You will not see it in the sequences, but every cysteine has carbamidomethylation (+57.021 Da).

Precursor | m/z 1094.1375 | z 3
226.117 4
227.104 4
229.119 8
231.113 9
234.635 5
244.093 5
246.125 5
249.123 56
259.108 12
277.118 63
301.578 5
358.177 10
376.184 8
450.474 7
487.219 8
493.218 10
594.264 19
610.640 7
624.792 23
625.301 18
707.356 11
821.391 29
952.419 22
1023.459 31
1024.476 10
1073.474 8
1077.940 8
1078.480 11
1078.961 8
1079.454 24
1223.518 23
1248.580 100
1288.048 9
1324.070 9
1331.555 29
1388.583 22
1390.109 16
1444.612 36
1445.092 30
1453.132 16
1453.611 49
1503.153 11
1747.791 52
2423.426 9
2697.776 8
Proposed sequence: EFVENSECIQCHPECLPQAMNITCTGR
Reliability: secure
PTMs: only the fixed ones
Formula: C133H210N40O47S5
Calculated mass: 3279.3876 Da
Explained intensity: 72%
Bonds covered: 14 of 26
Source protein: Epidermal growth factor receptor (EGFR, P00533)
Location: 548-574
Taxon: Homo sapiens
Residues the ladder does not order: E1-F2, C8-H12, P13-L16, P17-Q18, C24-R27
Identified fragments:
  1248.580 y(11)
  277.118 b(2)
  249.123 a(2)
  1747.791 y(15)
  1444.612 y(24)-17(2+)
  1023.459 y(9)
  1331.555 y(22)(2+)
  821.391 y(7)
  624.792 y(11)(2+)
  1223.518 y(20)(2+)
  1388.583 y(23)(2+)
  952.419 y(8)
  594.264 y(5)
  1453.132 y(24)(2+)
  259.108 b(2)-18
  707.356 y(6)
  1078.480 y(18)-17(2+)
  493.218 y(4)
  358.177 b(3)-18
  1288.048 y(21)(2+)
  376.184 b(3)
  487.219 b(4)-18
  229.119 int(VE)
  244.093 int(EN)
  226.117 int(PQ)
  227.104 int(PE)

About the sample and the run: The origin of the sample is Homo sapiens. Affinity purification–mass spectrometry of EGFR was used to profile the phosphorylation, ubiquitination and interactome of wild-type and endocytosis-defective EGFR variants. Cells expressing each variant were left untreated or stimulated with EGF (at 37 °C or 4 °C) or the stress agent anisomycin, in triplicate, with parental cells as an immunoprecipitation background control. The sample: material: cells; genotype: EGFR S1039A; extract: EGFR immunoprecipitate; method: AP-MS, Q Exactive. Cleavage enzyme: trypsin. How were the ions fragmented? By HCD.